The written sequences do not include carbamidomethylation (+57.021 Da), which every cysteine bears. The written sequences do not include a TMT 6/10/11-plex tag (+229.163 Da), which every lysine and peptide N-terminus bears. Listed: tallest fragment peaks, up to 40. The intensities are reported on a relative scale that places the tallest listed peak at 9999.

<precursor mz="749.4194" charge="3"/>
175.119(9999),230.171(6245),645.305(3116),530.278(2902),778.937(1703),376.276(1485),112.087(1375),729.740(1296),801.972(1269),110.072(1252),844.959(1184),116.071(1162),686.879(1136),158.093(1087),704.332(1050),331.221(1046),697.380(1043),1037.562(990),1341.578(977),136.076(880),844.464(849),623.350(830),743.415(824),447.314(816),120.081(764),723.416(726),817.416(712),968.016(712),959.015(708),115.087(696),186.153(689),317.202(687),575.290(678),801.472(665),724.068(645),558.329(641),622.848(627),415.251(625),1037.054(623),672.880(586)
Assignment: GQDDLKEQLAMVERR (confident)
Modifications: only the fixed ones
Formula: C89[13C]8H166N26[15N]2O30S
Matched intensity: 65%
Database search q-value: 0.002
Protein: Myosin-4 (Myh4, Q5SX39)
Assigned peaks: 112.087 [immonium R-NH3], 158.093 [y1-NH3], 175.119 [y1], 230.171 [tag ion], 331.221 [y2], 415.251 [b2], 530.278 [b3], 558.329 [b6 2+], 622.848 [b7 2+], 623.350 [b7 2+ 13C], 645.305 [b4], 686.879 [b8 2+], 743.415 [b9 2+], 778.937 [b10 2+], 801.472 [y11 2+], 801.972 [y11 2+ 13C], 844.464 [b11 2+], 844.959 [b11 2+ 13C]

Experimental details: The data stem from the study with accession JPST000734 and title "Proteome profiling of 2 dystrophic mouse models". Derived from Mus musculus. The sample: strain: C57BL/6 background; material: tibialis anterior muscle; health: mixed: healthy and Duchenne muscular dystrophy models; time: 16 weeks of age; multiplexed genotypes: wild type, mdx, mdx52 (3 mice each); fraction: IEF fraction 66. Proteolysis: trypsin. The mass spectrometer used was Q Exactive, with HCD as the fragmentation method.